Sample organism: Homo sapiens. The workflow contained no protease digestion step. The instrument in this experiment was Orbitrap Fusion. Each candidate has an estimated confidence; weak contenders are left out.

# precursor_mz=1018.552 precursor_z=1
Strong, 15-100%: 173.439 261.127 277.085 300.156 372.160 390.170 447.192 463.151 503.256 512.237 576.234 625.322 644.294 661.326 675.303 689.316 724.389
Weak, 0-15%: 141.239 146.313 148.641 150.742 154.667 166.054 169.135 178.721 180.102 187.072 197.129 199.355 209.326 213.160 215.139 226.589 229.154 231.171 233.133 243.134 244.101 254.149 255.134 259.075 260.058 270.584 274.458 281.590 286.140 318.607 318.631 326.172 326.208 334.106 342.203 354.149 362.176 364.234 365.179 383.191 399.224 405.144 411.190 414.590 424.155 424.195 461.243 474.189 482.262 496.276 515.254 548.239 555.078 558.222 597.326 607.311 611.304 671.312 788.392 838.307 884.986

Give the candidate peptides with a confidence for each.
GEIM[+15.9949]ELVLV - very strong, 99%

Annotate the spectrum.
y2 (231.17); b2 (187.07); b3 (300.16); b4 (447.19); b5 (576.23); b6 (689.32); b7 (788.39); y2-18 (213.16); b4-64 (383.19); b5-64 (512.24); b5-18 (558.22); b6-64 (625.32); b6-18 (671.31); b7-64 (724.39); a5 (548.24); a6 (661.33)

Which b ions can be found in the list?
b2, b3, b4, b5, b6 and b7.

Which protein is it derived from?
Intermembrane lipid transfer protein VPS13C (VPS13C, Q709C8), residues 2708 to 2716.

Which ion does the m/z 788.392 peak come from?
m/z 788.392, ion b7, the first 7 residues (GEIMELV), charge 1+.

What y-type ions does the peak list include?
y2.